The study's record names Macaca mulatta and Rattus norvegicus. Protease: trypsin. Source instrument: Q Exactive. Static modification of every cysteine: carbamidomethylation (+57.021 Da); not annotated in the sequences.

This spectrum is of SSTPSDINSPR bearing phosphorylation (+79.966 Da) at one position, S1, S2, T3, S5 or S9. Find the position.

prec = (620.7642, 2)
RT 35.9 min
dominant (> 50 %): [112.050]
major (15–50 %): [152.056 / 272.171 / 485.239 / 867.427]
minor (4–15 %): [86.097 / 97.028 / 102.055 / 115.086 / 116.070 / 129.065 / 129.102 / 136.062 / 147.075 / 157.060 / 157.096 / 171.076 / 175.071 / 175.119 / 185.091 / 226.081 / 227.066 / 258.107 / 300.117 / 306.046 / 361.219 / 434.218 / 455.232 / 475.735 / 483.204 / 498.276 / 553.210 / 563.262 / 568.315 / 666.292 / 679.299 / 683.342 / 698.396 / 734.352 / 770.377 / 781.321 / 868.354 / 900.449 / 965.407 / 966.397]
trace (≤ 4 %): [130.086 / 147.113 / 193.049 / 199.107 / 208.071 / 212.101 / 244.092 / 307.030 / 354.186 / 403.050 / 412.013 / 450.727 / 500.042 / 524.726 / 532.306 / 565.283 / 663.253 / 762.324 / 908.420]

Take y4 at 553.210, y5 at 666.292 and y6 at 781.321: this evidence fits S9 and not S5. Judged by y8 2+ at 483.204, y7 at 868.354 and y8 at 965.407, the fit is to S9 and not to T3. The assignment to S9 agrees with y8 2+ at 483.204, y7 at 868.354 and y8 at 965.407, while the assignment to S2 does not. Modification site S9, peptide SSTPSDINS(+79.97)PR.

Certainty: 99%
Ion assignments: {"y2": 272.171, "y8-H3PO4": 867.427, "y8-H3PO4 2+": 434.218, "y8": 965.407, "b3-H2O": 258.107, "y8 2+": 483.204, "y7-H3PO4": 770.377, "y1": 175.119, "y4-H3PO4": 455.232, "y7": 868.354, "b2": 175.071, "y5-H3PO4": 568.315, "y6": 781.321, "y6-H3PO4": 683.342, "int PSD": 300.117, "b2-H2O": 157.060, "a2": 147.075, "y4": 553.210, "y5": 666.292, "imm(L/I)": 86.097, "y9-H2O 2+": 524.726}